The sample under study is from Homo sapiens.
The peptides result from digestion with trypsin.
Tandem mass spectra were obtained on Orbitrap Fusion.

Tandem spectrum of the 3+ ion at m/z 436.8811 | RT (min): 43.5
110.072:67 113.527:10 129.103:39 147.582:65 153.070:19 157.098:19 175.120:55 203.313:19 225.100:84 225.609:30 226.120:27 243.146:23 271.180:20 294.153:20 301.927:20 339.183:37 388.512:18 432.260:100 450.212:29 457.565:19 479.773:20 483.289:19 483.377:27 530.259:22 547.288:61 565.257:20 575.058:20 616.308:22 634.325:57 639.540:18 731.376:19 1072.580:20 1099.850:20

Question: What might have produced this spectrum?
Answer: HSPQQPSN[Deamidated]GSLR
Conf.: near certain, 99%
Not ruled out: none found

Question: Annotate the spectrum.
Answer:
110.072	H immonium
175.120	y(1)
225.100	b(2)
225.609	b(4)++
226.120	internal PQ
271.180	y(2)-NH3
294.153	a(3)
432.260	y(4)
450.212	b(4)
530.259	y(5)-NH3
547.288	y(5)
616.308	y(6)-H2O
634.325	y(6)
731.376	y(7)

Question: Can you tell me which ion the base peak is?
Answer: That peak, m/z 432.260, is y(4): the last 4 residues (GSLR), charge 1+.